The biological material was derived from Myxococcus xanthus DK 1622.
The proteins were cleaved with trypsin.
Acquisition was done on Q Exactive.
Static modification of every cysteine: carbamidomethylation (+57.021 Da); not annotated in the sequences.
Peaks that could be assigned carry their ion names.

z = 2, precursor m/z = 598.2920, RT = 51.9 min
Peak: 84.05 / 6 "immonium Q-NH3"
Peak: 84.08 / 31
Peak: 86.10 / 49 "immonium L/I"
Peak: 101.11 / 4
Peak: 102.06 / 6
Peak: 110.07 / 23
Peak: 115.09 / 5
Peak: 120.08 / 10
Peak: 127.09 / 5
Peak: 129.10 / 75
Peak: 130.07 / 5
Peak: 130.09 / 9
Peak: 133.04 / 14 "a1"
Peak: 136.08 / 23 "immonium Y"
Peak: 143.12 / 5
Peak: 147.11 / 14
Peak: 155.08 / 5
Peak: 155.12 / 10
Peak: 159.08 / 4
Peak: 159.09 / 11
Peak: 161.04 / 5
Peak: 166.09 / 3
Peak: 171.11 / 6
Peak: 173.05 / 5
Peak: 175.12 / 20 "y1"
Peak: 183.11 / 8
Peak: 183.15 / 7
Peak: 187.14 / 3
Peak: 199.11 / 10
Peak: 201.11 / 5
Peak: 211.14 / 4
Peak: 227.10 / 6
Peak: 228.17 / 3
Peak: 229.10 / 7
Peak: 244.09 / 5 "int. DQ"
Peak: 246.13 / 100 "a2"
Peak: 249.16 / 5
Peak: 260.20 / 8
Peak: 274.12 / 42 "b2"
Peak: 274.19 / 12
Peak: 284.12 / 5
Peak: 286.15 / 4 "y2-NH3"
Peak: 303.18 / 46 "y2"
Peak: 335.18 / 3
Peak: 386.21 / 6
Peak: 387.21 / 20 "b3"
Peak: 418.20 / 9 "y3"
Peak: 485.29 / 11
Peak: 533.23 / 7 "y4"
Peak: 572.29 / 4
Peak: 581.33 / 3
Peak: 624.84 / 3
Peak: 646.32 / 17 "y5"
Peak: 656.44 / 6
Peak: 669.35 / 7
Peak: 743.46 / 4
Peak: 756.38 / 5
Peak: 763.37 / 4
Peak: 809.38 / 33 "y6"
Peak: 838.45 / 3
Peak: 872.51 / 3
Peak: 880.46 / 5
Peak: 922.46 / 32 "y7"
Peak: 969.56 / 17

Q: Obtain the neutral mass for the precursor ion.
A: Neutral mass: 1194.569 Da; formula: (m/z − 1.00728) × 2.

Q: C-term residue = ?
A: R, that is, arginine.

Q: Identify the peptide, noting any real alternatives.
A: CLLYLDDQR
Chance of being right: 0.99

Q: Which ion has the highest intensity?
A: At m/z 246.13: a2, corresponding to the first 2 residues (CL), charge 1+, minus CO.

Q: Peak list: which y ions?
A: y1, y2, y3, y4, y5, y6 and y7.

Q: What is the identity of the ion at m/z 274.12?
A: The ion b2 gives the peak at m/z 274.12; it corresponds to the first 2 residues (CL), charge 1+.

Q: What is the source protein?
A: Lipoxygenase family protein (MXAN_1744, Q1DBH9), residues 310 to 318.